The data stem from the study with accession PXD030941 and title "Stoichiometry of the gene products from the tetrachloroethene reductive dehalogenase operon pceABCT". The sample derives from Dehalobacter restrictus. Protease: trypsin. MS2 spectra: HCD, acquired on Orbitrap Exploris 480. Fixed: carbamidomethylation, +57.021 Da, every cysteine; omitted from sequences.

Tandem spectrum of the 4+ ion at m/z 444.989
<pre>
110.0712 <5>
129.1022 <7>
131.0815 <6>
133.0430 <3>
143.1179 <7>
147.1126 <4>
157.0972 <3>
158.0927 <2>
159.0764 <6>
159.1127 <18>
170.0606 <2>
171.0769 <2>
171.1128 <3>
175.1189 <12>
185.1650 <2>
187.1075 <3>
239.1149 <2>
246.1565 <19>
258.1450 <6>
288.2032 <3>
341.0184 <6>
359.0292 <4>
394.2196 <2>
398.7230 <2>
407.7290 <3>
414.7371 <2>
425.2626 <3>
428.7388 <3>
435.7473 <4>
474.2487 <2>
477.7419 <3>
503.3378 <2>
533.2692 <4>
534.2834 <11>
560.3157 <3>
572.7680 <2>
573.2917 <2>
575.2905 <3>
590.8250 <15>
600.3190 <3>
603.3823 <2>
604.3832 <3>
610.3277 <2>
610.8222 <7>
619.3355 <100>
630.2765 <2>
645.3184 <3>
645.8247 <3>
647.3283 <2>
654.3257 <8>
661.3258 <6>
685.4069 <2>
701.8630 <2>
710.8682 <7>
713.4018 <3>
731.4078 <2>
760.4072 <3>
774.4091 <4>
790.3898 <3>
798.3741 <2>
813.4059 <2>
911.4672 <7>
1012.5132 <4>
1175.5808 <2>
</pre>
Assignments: y_1 +R (175.1189), y_2 +A (246.1565), y_5 +TAD (533.2692), y_6 +Q (661.3258), y_7 +I (774.4091), y_8 +H (911.4672), y_9 +T (1012.5132), y_10(2+) +H (575.2905), y_12(2+) +GT (654.3257), y_13(2+) +L (710.8682), y_13(3+) (474.2487), y_14(2+) +V (760.4072), b_2 +VS (187.1075), b_3 +A (258.1450), y_1-17 (158.0927), y_12-18(2+) (645.3184), y_13-18(2+) (701.8630), a_2 (159.1127), imm(H) (110.0712), y_12-18(2+) iso1 (645.8247)
Assignment: VSAVLGTHTHIQTADAR
How sure: 99%
Calculated monoisotopic mass: 1775.9278 Da | Matched intensity: 33% | Bond coverage: 12 of 16 | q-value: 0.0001 | Source protein: TIGR00282 family metallophosphoesterase (GQ588_06310, A0A857DIV5) | Location: 168-184 | Taxon: Dehalobacter restrictus | Measured neutral mass: 1775.927 Da | Order not shown by the fragments: V1-S2, G6-T7, T13-D15